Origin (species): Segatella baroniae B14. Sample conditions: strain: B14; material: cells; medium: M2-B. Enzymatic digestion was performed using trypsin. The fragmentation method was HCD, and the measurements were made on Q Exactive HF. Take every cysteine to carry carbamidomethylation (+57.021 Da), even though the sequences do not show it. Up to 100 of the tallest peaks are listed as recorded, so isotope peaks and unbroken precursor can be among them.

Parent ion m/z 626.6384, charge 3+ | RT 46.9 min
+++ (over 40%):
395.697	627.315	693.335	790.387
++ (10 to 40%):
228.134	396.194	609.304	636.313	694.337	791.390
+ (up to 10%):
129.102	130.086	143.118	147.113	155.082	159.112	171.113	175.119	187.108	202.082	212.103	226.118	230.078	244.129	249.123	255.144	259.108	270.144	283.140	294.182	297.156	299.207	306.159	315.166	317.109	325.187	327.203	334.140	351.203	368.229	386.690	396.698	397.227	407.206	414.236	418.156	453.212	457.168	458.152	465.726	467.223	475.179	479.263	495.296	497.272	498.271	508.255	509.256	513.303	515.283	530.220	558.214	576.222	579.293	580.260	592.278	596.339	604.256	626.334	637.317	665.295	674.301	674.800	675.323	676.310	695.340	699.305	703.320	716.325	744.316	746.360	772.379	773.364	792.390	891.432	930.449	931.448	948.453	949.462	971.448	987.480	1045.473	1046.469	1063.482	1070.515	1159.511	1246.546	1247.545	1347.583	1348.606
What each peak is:
- 175.119: y_1 +R
- 306.159: y_2 +M
- 407.206: y_3 +T
- 508.255: y_4 +T
- 579.293: y_5 +A
- 636.313: y_6 +G
- 693.335: y_7 +G
- 790.387: y_8 +P
- 395.697: y_8++
- 891.432: y_9 +T
- 948.453: y_10 +G
- 1063.482: y_11 +D
- 171.113: b_2 +VA
- 228.134: b_3 +G
- 327.203: b_4 +V
- 414.236: b_5 +S
- 513.303: b_6 +V
- 930.449: b_10
- 987.480: b_11 +G
- 675.323: y_7-H2O
- 676.310: y_7-NH3
- 772.379: y_8-H2O
- 773.364: y_8-NH3
- 386.690: y_8-H2O++
- 465.726: y_10-H2O++
- 1045.473: y_11-H2O
- 1159.511: y_12-H2O
- 580.260: y_12-H2O++
- 1246.546: y_13-H2O
- 1347.583: y_14-H2O
- 674.301: y_14-H2O++
- 495.296: b_6-H2O
- 596.339: b_7-H2O
- 1070.515: b_12-H2O
- 143.118: a_2
- 299.207: a_4
- 155.082: internal PG
- 159.112: internal VS-CO
- 187.108: internal VS
- 202.082: internal SN
- 212.103: internal PGG
- 226.118: internal GVS-H2O
- 230.078: internal ND
- 244.129: internal GVS
- 283.140: internal PGGA
- 315.166: internal AGVS
- 317.109: internal SND
- 418.156: internal TSND
- 509.256: y_4 13C
- 637.317: y_6 13C
- 674.800: y_14-H2O++ 13C
- 694.337: y_7 13C
- 695.340: y_7 13C2
- 791.390: y_8 13C
- 792.390: y_8 13C2
- 931.448: b_10 13C
- 949.462: y_10 13C
- 1046.469: y_11-H2O 13C
- 1247.545: y_13-H2O 13C
Best candidate: VAGVSVTSNDGTPGGATTMR [confident]
Modifications: none
Calculated monoisotopic mass: 1876.8949 Da
Source protein: Outer membrane protein (PBR_0332, D8DXY3)
Protein positions: 148-167
Protein's organism: Segatella baroniae
Observed mass: 1876.893 Da